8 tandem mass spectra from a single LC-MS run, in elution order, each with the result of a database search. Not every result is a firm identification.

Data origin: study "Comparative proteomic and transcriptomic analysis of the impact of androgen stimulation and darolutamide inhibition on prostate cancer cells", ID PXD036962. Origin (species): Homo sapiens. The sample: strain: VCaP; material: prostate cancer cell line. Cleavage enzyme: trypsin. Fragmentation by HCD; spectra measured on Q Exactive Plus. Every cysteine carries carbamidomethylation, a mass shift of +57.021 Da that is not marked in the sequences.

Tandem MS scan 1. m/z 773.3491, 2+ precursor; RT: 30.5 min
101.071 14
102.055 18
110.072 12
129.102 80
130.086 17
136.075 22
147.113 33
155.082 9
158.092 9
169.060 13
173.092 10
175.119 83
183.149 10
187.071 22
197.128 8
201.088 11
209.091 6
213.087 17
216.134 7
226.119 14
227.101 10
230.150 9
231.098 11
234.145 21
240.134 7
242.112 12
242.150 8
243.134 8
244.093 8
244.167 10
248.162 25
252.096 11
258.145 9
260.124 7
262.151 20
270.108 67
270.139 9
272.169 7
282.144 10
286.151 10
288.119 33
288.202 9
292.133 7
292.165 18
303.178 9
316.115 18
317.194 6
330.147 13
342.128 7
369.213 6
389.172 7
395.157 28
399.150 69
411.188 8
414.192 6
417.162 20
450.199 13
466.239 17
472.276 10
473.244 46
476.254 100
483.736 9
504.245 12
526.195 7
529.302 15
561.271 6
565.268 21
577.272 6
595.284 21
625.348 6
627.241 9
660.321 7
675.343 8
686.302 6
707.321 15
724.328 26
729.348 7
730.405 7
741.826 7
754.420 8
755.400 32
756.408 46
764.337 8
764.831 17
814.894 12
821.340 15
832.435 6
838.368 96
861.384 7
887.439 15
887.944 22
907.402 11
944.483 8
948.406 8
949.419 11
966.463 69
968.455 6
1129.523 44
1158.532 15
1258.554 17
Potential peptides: {"(+27.99)-SATEYKNEEYQR": "fairly high, 90%"}
Share of listed intensity explained: 46% | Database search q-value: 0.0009 | Protein: YTH domain-containing protein 1 (YTHDC1, Q96MU7) | Order taken from the database: S1-A2
Peak identities:
imm(Q) 101.071
imm(E) 102.055
imm(Y) 136.075
internal-AT-H2O 155.082
y1-NH3 158.092
b2-H2O 169.060
internal-AT 173.092
y1 175.119
b2 187.071
internal-TE-H2O 213.087
internal-TE 231.098
internal-NE 244.093
a3 260.124
b3-H2O 270.108
y2-NH3 286.151
b3 288.119
internal-YK 292.165
y2 303.178
b4-H2O 399.150
b4 417.162
y3 466.239
y7++ 483.736
y8++ 565.268
y4-H2O 577.272
y4 595.284
y11-NH3++ 707.321
y5 724.328
prec-H2O++ 764.337
prec-NH3++ 764.831
y6-NH3 821.340
y6 838.368
y7 966.463
y8 1129.523

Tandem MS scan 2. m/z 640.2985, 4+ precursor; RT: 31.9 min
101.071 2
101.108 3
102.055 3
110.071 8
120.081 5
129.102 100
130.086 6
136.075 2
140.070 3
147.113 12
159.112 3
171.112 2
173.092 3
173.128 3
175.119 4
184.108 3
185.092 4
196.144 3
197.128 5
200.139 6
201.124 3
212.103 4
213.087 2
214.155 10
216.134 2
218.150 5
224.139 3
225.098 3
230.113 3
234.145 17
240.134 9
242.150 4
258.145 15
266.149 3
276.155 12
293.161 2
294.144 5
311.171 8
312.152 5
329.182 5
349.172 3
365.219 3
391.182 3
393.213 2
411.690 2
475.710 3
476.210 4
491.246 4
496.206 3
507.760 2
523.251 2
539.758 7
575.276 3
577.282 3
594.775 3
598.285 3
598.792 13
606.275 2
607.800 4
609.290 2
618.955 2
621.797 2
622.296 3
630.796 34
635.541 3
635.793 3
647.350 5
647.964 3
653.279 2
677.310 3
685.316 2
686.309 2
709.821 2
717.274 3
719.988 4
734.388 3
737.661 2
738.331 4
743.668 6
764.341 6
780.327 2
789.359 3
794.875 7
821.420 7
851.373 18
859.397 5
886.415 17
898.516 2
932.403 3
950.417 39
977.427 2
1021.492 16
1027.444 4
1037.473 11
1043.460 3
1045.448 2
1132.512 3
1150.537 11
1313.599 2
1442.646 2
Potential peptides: {"QTVATDSHEGLTENREPDSVDEK isolated at M+1": "high, 99%"}
Share of listed intensity explained: 40% | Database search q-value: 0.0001 | Protein: DNA polymerase iota (POLI, Q9UNA4) | Order taken from the database: Q1-T2, G10-L11, T12-E13, N14-E16, P17-D18, S19-V20
Peak identities:
a1 101.071
imm(K) 101.108
imm(E) 102.055
imm(H) 110.071
y1-H2O 129.102
y1-NH3 130.086
y1 147.113
b2-H2O 212.103
b2-NH3 213.087
b2 230.113
y2-H2O 258.145
y2 276.155
b3-H2O 311.171
b3-NH3 312.152
b3 329.182
y3 391.182
b8-H2O++ 411.690
b9-H2O++ 476.210
y5 577.282
y10++ 594.775
b6-H2O 598.285
y16+++ 618.955
prec-H2O++++ 635.541
prec-NH3++++ 635.793
y17+++ 647.964
b13++ 685.316
y18+++ 686.309
y12++ 709.821
y19+++ 719.988
y20+++ 743.668
y7 789.359
y14++ 794.875
y15++ 859.397
b21-H2O++ 1132.512

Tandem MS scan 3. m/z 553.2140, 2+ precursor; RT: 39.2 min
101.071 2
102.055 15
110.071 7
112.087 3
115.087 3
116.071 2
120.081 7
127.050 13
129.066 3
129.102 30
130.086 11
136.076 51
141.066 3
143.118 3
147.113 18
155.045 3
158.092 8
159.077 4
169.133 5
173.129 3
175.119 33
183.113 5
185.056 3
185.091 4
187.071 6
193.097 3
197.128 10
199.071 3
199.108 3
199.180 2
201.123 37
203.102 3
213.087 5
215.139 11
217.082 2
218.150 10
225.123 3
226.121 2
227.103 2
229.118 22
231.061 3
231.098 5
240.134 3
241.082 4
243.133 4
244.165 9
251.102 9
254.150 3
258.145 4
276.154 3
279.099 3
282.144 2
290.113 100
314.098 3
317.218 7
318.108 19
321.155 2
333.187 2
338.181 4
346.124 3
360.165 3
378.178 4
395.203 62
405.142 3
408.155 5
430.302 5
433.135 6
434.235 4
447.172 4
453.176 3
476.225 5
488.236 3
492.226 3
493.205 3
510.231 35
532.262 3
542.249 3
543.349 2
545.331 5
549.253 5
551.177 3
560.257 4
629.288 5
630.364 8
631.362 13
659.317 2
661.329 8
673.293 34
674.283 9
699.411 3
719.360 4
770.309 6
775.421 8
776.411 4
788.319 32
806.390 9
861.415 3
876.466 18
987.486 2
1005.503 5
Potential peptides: {"D(-18.01)GYDYDGYR": "fairly high, 85%"}
Share of listed intensity explained: 48% | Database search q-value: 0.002 | Protein: Serine/arginine-rich splicing factor 1 (SRSF1, Q07955) | Order taken from the database: D1-G2
Peak identities:
imm(R-NH3) 112.087
a2 127.050
imm(Y) 136.076
b2 155.045
y1-NH3 158.092
y1 175.119
internal-YD-CO 251.102
internal-YD 279.099
a3 290.113
b3 318.108
y2-NH3 321.155
y2 338.181
y3-NH3 378.178
y3 395.203
a4 405.142
b4 433.135
y4-NH3 493.205
y4 510.231
y5 673.293
y6-H2O 770.309
y6 788.319

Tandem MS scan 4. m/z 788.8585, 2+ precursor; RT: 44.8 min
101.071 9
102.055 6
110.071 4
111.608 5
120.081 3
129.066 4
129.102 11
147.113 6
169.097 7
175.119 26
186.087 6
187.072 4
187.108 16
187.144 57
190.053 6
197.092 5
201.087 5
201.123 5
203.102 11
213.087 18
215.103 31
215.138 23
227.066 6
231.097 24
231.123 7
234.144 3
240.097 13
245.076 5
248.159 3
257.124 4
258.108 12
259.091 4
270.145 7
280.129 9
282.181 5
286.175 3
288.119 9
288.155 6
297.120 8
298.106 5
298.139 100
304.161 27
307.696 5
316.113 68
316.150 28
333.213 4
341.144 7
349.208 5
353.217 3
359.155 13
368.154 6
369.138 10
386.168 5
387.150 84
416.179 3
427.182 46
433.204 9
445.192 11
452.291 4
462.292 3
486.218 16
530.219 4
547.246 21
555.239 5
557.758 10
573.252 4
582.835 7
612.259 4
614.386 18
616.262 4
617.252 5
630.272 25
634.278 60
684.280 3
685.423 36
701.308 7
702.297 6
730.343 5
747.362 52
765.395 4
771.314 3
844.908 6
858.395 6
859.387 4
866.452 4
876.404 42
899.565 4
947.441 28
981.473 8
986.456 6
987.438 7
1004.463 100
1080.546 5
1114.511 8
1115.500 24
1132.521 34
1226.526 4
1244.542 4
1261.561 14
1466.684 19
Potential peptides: {"(+27.99)-SVTEQGAELSNEER": "fairly high, 90%"}
Share of listed intensity explained: 63% | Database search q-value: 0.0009 | Protein: 14-3-3 protein zeta/delta (YWHAZ, P63104) | Order taken from the database: S1-V2
Peak identities:
imm(Q) 101.071
imm(E) 102.055
internal-GA 129.066
y1 175.119
internal-QG 186.087
a2 187.108
b2-H2O 197.092
internal-AE 201.087
internal-VT 201.123
internal-TE-CO 203.102
internal-TE-H2O 213.087
b2 215.103
internal-TE 231.097
internal-EQ-H2O 240.097
internal-QGA 257.124
internal-EQ 258.108
internal-EE 259.091
a3 288.155
b3-H2O 298.139
y2 304.161
b3 316.150
internal-TEQ-H2O 341.144
internal-TEQ 359.155
internal-EQGA 386.168
y3-NH3 416.179
b4-H2O 427.182
y3 433.204
b4 445.192
y4-NH3 530.219
y4 547.246
b5-H2O 555.239
y10-H2O++ 557.758
b5 573.252
b6-H2O 612.259
y5-H2O 616.262
y5-NH3 617.252
b6 630.272
y5 634.278
b7-NH3 684.280
b7 701.308
y6 747.362
y7-H2O 858.395
y7 876.404
y8 947.441
y9-H2O 986.456
y9-NH3 987.438
y9 1004.463
y10-H2O 1114.511
y10-NH3 1115.500
y10 1132.521
y11-NH3 1244.542
y11 1261.561

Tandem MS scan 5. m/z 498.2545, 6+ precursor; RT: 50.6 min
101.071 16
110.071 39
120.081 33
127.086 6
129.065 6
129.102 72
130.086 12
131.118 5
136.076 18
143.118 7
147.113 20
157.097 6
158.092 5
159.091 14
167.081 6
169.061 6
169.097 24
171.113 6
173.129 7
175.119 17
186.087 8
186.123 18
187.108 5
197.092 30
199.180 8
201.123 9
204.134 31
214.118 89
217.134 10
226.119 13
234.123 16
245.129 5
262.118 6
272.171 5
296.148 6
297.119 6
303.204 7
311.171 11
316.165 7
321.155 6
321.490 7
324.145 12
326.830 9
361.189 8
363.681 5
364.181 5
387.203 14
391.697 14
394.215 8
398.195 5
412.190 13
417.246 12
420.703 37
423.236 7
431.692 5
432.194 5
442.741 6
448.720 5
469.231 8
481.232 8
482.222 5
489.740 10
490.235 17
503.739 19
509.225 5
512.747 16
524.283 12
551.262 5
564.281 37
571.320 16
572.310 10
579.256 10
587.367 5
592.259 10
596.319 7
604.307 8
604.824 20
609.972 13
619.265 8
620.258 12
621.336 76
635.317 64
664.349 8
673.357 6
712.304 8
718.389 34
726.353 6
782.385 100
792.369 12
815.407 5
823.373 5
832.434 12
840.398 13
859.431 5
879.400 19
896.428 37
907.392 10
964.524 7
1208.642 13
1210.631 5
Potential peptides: {"KPFHTDNPSIQGQWHPFTNKPTTFR isolated at M+3": "medium, 75%", "KPFHTDNPSIQGQ(+0.98)WHPFTNKPTTFR isolated at M+2": "very low, 10%"}
Protein: Large ribosomal subunit protein mL43 (MRPL43, Q8N983)
Peak identities, taking the likeliest candidate:
imm(Q) 101.071
imm(H) 110.071
imm(F) 120.081
y1-NH3 158.092
imm(W) 159.091
y1 175.119
y5++ 311.171
b6++ 363.681
b6++ 13C 364.181
b7-NH3++ 412.190
b7++ 420.703
y3 423.236
b8++ 469.231
b9-H2O++ 503.739
internal-GQWH 509.225
b9++ 512.747
y4 524.283
y5-NH3 604.307
y10++ 604.824
y5 621.336
y11-H2O++ 664.349
y11++ 673.357
internal-PFHTDN 712.304
b6 726.353
b7-NH3 823.373
b7 840.398
y8 964.524
y10 1208.642

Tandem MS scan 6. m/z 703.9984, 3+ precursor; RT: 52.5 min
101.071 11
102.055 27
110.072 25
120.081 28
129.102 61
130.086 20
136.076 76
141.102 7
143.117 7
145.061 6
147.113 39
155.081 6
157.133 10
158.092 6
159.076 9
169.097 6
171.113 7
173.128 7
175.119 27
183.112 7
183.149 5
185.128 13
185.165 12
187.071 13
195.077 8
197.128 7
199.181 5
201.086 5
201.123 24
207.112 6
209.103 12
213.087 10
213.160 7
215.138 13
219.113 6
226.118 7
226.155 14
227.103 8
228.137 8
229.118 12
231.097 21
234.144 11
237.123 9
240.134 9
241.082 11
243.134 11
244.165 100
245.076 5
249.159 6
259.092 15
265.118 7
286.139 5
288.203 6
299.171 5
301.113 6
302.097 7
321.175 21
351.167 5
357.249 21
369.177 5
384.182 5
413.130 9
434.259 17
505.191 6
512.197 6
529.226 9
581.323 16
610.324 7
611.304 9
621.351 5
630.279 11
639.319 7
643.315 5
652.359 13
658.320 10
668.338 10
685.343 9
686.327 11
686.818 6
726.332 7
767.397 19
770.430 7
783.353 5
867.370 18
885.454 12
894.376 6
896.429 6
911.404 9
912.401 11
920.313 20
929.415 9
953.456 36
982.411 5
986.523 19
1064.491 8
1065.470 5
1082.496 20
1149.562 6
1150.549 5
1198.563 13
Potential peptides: {"QKELEN(+0.98)GEVEGEDAFLSSK": "fairly high, 95%"}
Share of listed intensity explained: 34% | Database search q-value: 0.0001 | Protein: Leucine zipper protein 1 (LUZP1, Q86V48) | Order taken from the database: Q1-E8
Peak identities:
a1 101.071
imm(E) 102.055
b2-H2O++ 120.081
y1-H2O 129.102
y1-NH3 130.086
y1 147.113
y2 234.144
b2-NH3 240.134
internal-GEV 286.139
internal-EN(+0.98)G 302.097
y3 321.175
b3-NH3 369.177
y4 434.259
y5 581.323
b5-H2O 610.324
b5-NH3 611.304
y6 652.359
b6-NH3 726.332
y7 767.397
b7-NH3 783.353
y8 896.429
b8-H2O 911.404
b8-NH3 912.401
b8 929.415
y9 953.456
y10-H2O 1064.491
y10-NH3 1065.470
y10 1082.496

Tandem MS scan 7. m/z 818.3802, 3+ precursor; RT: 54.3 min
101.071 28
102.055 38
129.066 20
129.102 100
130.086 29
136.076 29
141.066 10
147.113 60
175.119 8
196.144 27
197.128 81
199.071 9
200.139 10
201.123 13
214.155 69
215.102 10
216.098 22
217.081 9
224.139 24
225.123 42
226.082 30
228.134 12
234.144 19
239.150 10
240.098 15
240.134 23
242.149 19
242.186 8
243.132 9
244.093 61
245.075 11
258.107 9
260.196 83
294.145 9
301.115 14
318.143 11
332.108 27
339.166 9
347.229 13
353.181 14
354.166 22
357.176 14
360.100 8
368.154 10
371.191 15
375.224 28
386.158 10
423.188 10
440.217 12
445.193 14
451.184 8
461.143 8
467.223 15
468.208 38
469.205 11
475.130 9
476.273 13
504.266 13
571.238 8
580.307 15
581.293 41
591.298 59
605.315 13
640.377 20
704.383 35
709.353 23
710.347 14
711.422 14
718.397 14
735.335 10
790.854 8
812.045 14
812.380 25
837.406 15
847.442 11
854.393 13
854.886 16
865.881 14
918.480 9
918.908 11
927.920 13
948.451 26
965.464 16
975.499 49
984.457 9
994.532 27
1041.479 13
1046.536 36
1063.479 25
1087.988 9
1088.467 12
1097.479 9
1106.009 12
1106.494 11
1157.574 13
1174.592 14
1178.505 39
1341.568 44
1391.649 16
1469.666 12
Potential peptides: {"QLENLEQQKYDDEDISEDIK isolated at M+1": "fairly high, 90%"}
Share of listed intensity explained: 71% | Protein: V-type proton ATPase subunit H (ATP6V1H, Q9UI12) | Order taken from the database: Q1-L2, E6-Q8, E13-D14
Peak identities:
a1 101.071
imm(E) 102.055
y1-H2O 129.102
y1-NH3 130.086
imm(Y) 136.076
y1 147.113
internal-SE-H2O 199.071
internal-NL-CO 200.139
internal-IS 201.123
a2 214.155
internal-EN-CO 216.098
internal-SE 217.081
b2-H2O 224.139
b2-NH3 225.123
internal-EN-H2O 226.082
internal-NL 228.134
internal-EQ-H2O 240.098
b2 242.149
y2-H2O 242.186
internal-LE 243.132
internal-EN 244.093
internal-DE 245.075
internal-EQ 258.107
y2 260.196
internal-SED 332.108
internal-LEN-H2O 339.166
b3-H2O 353.181
b3-NH3 354.166
internal-LEN 357.176
internal-DDE 360.100
b3 371.191
y3 375.224
internal-EDIS 445.193
b4-H2O 467.223
b4-NH3 468.208
internal-DDED 475.130
y4 504.266
b5-H2O 580.307
b5-NH3 581.293
y5 591.298
y6 704.383
b6-H2O 709.353
y12++ 735.335
y13-NH3++ 790.854
prec-H2O+++ 812.045
prec-NH3+++ 812.380
b7-H2O 837.406
y14-H2O++ 854.393
y14-NH3++ 854.886
b14-H2O++ 865.881
y15-H2O++ 918.908
y15++ 927.920
y8 948.451
b8-H2O 965.464
y16++ 984.457
y17++ 1041.479
y9 1063.479
b18-NH3++ 1088.467
y18-NH3++ 1097.479
y18++ 1106.009
y10 1178.505
y11 1341.568
y12 1469.666

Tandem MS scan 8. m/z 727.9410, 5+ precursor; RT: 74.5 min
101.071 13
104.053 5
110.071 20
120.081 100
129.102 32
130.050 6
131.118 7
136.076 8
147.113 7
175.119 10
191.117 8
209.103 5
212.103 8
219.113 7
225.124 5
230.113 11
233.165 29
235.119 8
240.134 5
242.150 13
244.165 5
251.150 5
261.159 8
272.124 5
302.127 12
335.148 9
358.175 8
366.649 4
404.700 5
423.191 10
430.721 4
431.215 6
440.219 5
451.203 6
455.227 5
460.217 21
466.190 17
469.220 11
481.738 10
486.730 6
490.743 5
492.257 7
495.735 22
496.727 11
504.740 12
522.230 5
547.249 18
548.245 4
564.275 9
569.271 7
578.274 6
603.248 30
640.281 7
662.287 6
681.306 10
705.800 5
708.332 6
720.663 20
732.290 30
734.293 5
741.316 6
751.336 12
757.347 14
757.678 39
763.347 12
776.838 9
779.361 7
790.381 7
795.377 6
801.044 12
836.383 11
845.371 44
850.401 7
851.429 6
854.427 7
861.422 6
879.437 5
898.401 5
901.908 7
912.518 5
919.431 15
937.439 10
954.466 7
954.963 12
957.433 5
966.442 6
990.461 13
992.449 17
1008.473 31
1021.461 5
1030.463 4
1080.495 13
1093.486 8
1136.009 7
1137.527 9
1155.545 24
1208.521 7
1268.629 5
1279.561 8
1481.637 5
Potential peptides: no confident match